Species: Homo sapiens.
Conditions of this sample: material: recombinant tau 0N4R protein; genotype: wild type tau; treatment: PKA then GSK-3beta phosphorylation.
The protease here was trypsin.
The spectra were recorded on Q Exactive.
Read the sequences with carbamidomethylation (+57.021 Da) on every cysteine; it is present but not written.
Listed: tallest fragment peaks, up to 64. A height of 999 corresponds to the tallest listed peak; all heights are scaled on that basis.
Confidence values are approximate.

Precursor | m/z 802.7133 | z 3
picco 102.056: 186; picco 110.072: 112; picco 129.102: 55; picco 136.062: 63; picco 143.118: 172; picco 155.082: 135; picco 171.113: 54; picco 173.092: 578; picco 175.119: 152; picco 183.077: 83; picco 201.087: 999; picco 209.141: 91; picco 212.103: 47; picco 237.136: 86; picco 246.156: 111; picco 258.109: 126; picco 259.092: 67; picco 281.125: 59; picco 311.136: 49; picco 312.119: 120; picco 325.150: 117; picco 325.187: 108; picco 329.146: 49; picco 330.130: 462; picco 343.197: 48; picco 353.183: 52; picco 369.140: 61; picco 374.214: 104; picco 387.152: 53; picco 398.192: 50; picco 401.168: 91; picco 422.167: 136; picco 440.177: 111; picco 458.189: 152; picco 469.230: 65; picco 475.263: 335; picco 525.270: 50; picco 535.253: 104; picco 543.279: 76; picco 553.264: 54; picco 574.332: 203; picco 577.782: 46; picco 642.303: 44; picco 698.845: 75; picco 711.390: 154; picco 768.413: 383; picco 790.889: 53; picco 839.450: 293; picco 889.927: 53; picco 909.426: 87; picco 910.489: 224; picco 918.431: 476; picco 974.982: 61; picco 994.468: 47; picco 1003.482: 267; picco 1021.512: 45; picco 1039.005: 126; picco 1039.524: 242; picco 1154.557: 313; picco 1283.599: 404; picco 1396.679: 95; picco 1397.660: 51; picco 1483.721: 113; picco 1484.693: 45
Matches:
- AEEAGIGD[Dehydrated]TPSLEDEAAGHVTQAR, likely, 65%
- AEEAGIGDT[Dehydrated]PSLEDEAAGHVTQAR, long shot, 25%
Precursor neutral mass: 2405.118 Da
Labelled peaks (top candidate):
  175.119 y1
  246.156 y2
  374.214 y3
  475.263 y4
  574.332 y5
  711.390 y6
  768.413 y7
  839.450 y8
  910.489 y9
  1039.524 y10
  1154.557 y11
  577.782 y11^2
  1283.599 y12
  642.303 y12^2
  1396.679 y13
  698.845 y13^2
  1483.721 y14
  790.889 y15^2
  889.927 y17^2
  918.431 y18^2
  974.982 y19^2
  1003.482 y20^2
  1039.005 y21^2
  201.087 b2
  330.130 b3
  401.168 b4
  458.189 b5
  1021.512 y10-H2O
  909.426 y18-H2O^2
  183.077 b2-H2O
  312.119 b3-H2O
  440.177 b5-H2O
  553.264 b6-H2O
  173.092 a2
  143.118 internal GI-CO
  171.113 internal GI
  209.141 internal HV-CO
  237.136 internal HV
  258.109 internal EAG
  259.092 internal EE
  325.150 internal GIGD[Dehydrated]
  329.146 internal EAAG
  387.152 internal EEAG
  102.056 E immonium
  110.072 H immonium